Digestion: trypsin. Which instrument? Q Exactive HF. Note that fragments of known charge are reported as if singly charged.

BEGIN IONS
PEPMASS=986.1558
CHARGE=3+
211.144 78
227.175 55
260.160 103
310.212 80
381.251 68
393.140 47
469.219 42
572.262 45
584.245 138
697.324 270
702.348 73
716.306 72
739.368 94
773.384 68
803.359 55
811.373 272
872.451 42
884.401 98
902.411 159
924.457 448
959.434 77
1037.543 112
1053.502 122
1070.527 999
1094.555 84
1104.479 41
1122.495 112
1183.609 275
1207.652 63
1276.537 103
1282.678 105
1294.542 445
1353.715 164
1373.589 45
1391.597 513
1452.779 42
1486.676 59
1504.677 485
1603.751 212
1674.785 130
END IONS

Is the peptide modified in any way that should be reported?
Nope.

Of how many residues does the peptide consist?
Its length is 28 residues.

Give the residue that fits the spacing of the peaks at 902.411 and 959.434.
It works out to 57.023, which fits glycine (G) (residue mass 57.021).

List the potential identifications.
LLSDDGDSVGYGDPLVAVLPSFHDINIQ (firm)

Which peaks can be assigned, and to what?
260.160 -> y2 +IQ, 739.368 -> y6, 1070.527 -> y9 +PSF, 1183.609 -> y10 +L, 1282.678 -> y11 +V, 1353.715 -> y12 +A, 1452.779 -> y13 +V, 227.175 -> b2 +LL, 716.306 -> b7, 902.411 -> b9 +SV, 959.434 -> b10 +G, 1122.495 -> b11 +Y, 1294.542 -> b13 +GD, 1391.597 -> b14 +P, 1504.677 -> b15 +L, 1603.751 -> b16 +V, 1674.785 -> b17 +A, 1053.502 -> y9-NH3, 884.401 -> b9-H2O, 1104.479 -> b11-H2O, 1276.537 -> b13-H2O, 1373.589 -> b14-H2O, 1486.676 -> b15-H2O, 211.144 -> internal PL, 310.212 -> internal PLV, 381.251 -> internal PLVA, 393.140 -> internal GYGD, 469.219 -> internal PSFH, 584.245 -> internal PSFHD